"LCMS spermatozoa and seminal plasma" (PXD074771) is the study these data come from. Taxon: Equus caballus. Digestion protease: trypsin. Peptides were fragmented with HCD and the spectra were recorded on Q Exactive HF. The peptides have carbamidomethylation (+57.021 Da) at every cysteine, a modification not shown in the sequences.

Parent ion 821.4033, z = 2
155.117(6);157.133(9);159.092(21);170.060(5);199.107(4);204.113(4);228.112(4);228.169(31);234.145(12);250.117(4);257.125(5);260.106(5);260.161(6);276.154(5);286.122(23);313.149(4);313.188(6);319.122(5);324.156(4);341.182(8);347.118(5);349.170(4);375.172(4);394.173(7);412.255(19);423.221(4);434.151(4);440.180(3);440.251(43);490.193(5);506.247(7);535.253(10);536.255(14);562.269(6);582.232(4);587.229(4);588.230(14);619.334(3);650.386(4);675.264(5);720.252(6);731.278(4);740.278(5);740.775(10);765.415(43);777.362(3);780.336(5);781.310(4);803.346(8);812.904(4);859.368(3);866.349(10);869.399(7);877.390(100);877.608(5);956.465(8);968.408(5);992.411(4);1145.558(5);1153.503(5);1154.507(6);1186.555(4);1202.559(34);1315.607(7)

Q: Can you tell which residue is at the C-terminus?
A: K, lysine.

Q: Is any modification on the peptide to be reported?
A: Yes - an acetaldehyde adduct on the N-terminus.

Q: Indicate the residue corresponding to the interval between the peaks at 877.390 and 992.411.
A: The separation is 115.021, consistent with aspartate (D) at residue mass 115.027.

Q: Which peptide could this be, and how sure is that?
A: [Delta:H(2)C(2)]-KGEVPIDPPTGMCSK 0.90

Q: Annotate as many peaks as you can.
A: b1 at 155.117, int. PT at 199.107, y2 at 234.145, a3 at 313.188, b3-NH3 at 324.156, b3 at 341.182, y3 at 394.173, a4 at 412.255, b4-NH3 at 423.221, b4 at 440.251, y5 at 582.232, b6 at 650.386, b7 at 765.415, y7 at 780.336, y8-H2O at 859.368, y8 at 877.390, y9 at 992.411, y11 at 1202.559

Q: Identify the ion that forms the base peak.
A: The annotation at m/z 877.390 is y8, which stands for the last 8 residues (PPTGMCSK), charge 1+.

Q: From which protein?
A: Beta-defensin (DEFB126, F7BFE6), residues 40 to 54.

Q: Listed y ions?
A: y2, y3, y5, y7, y8, y9 and y11.